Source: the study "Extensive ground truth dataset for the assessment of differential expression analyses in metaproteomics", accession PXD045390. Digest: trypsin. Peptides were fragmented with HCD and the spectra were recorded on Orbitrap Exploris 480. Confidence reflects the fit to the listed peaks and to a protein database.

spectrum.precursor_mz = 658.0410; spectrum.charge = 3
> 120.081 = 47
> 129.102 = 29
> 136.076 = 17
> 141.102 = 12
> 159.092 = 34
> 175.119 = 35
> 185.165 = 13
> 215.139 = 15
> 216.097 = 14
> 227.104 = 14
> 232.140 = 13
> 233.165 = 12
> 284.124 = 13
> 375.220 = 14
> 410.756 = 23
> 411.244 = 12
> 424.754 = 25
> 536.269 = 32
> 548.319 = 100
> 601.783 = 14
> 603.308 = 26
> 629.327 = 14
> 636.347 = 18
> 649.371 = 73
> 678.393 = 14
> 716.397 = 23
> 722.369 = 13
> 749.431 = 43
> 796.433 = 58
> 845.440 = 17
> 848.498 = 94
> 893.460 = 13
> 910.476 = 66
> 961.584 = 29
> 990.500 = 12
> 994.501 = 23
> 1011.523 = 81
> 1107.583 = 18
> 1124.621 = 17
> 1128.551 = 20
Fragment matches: 175.119 [y1+ +R]; 548.319 [y4+ +PIY]; 649.371 [y5+ +T]; 796.433 [y6+ +F]; 910.476 [y7+ +N]; 1011.523 [y8+ +T]; 1124.621 [y9+ +I]; 678.393 [b7+]; 749.431 [b8+ +A]; 375.220 [b8++]; 848.498 [b9+ +V]; 424.754 [b9++]; 961.584 [b10+ +I]; 893.460 [y7-NH3+]; 994.501 [y8-NH3+]; 1107.583 [y9-NH3+]; 141.102 [a2+]; 215.139 [internal IT]; 216.097 [internal TN]; 120.081 [imm(F)]; 136.076 [imm(Y)]
Candidate peptides:
  APGQKPVAVITNFTPIYR, 0.99
Formula: C92H146N24O24 | Calculated mass: 1971.0942 Da | Backbone bonds with an ion: 9 of 17 | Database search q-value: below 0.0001 | Species: Rhizobium johnstonii
Looks chimeric with: WGPEEIELADR, 2+, precursor 657.82. Ions: 603.308 [y5+]; 716.397 [y6+]; 845.440 [y7+]; 1128.551 [y10+]